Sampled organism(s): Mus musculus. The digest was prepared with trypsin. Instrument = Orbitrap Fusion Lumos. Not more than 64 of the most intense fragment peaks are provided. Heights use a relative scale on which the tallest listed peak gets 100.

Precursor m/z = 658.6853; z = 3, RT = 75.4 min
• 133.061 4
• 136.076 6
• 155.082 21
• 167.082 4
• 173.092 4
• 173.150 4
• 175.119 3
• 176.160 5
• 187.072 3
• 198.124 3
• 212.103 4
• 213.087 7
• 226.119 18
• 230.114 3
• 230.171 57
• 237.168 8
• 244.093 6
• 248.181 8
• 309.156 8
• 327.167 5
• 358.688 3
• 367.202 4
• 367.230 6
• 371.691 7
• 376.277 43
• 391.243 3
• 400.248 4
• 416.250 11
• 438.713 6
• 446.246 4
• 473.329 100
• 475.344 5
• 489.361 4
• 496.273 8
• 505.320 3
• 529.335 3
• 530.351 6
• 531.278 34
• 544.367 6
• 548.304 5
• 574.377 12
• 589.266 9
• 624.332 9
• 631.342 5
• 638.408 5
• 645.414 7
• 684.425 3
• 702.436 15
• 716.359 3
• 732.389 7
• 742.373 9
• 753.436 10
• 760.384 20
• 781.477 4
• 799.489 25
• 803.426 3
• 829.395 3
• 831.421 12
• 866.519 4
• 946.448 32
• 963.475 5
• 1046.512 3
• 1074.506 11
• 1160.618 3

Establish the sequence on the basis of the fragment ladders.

Precursor: m/z 658.6853; charge: 3+; neutral mass: 1973.034 Da.

y ladder, starting at 19.018 for water plus a proton, read from the C-terminus:
y1 376.277: +357.259 = K(+229.16)
y2 473.329: +97.052 = P
y3 574.377: +101.048 = T
y4 645.414: +71.037 = A
y5 702.436: +57.022 = G
y6 799.489: +97.053 = P
Mass difference, last y ion to MH+: 1174.55 = an unresolved gap

Series: b; read from: N-terminus; start: a proton (1.007):
b1 416.250: +415.243 = W with the terminal +229.16
b2 531.278: +115.028 = D
b4 760.384: +229.106 = a mass that would fit Q + T
b5 831.421: +71.037 = A
b6 946.448: +115.027 = D
b7 1074.506: +128.058 = Q

The complement of y 799.489 lies 101.05 from b 1074.506: T

That gives [+229.1629]-WD{229.106}ADQTPGATPK[+229.1629]; these steps do not settle the rest.

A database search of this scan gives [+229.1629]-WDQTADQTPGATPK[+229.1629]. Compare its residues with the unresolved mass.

The gap of 229.106 is QT, calculated 229.106.
Peptide mass: 1973.026 Da (calculated).

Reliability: 0.99
Fragment matches:
y2	473.33
intact tag	230.17
y1	376.28
b2	531.28
b6	946.45
y6	799.49
PG internal	155.08
b4	760.38
PGA internal	226.12
y5	702.44
y3	574.38
b5	831.42
b7	1074.51
b1	416.25
b4-18	742.37
y2^2	237.17
QTP-18 internal	309.16
y4	645.41
a4	732.39
DQ internal	244.09
QTP internal	327.17
a3	631.34
QT-18 internal	212.10
y6-18	781.48
y6^2	400.25
TA internal	173.09
a5	803.43
y6-18^2	391.24
AD internal	187.07
QT internal	230.11
y5-18	684.43
a7	1046.51